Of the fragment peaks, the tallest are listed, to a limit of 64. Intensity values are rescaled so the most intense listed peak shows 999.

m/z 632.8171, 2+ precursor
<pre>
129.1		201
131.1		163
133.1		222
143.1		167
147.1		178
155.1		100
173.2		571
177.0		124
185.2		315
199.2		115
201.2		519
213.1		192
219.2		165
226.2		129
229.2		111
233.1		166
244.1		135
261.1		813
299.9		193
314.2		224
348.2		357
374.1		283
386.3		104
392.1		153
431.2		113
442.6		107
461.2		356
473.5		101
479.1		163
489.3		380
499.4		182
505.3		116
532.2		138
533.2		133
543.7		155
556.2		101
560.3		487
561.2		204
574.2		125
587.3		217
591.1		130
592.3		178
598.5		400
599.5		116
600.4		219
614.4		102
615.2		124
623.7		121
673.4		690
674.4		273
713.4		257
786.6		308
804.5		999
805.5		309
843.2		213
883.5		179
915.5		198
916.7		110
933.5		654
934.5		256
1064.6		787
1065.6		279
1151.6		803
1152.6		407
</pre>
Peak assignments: 129.1 [y1-H2O] | 147.1 [y1] | 173.2 [a2] | 201.2 [b2] | 261.1 [y2] | 314.2 [b3-H2O] | 461.2 [b4] | 489.3 [y4] | 560.3 [y5] | 561.2 [y5+i] | 592.3 [b5] | 623.7 [parent-H2O^2] | 673.4 [y6] | 674.4 [y6+i] | 804.5 [y7] | 805.5 [y7+i] | 915.5 [y8-H2O] | 916.7 [y8-H2O+i] | 933.5 [y8] | 934.5 [y8+i] | 1064.6 [y9] | 1065.6 [y9+i] | 1151.6 [y10] | 1152.6 [y10+i]
Peptide call: ISMEMLADINK, near certain, 99%
Calculated monoisotopic mass: 1263.6203 Da | Mass error: -0.5 ppm | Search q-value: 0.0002 | Taxon: Ruminiclostridium cellulolyticum | Observed mass: 1263.620 Da | Residues whose order the peaks leave open: D8-I9

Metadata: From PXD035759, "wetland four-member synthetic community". Conditions of this sample: organism: Ruminiclostridium cellulolyticum + Desulfovibrio vulgaris + Methanospirillum hungatei + Methanosaeta concilii; strain: H10 + Hildenborough + JF-1 + GP6; material: cells (quad-culture cell pellet); medium: modified VM medium with 10 g/L cellulose. Peptides were produced with trypsin as the protease. Instrument = LTQ Orbitrap Elite; fragmentation = HCD. Expect fragment mass errors of up to 0.5 m/z.